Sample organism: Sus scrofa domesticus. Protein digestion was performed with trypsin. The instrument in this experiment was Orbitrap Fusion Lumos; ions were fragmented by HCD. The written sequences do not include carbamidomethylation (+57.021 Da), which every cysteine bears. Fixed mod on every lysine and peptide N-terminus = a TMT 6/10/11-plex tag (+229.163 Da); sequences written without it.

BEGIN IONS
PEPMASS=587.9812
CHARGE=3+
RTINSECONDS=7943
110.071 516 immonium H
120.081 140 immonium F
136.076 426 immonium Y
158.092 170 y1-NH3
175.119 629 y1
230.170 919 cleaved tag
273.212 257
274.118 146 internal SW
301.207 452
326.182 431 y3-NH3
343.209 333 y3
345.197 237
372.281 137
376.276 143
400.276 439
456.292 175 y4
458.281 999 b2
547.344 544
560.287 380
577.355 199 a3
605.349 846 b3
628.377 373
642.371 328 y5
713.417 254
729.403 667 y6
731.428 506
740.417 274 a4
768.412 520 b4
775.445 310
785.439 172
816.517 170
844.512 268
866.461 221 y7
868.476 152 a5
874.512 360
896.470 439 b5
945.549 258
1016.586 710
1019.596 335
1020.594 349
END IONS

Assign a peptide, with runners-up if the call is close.
LDFYQHSWLPAR 0.99

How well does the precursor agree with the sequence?
The m/z calculates to 587.9807, so the error is +0.9 ppm.

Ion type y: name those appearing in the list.
y1, y3, y4, y5, y6 and y7.

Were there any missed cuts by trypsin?
None.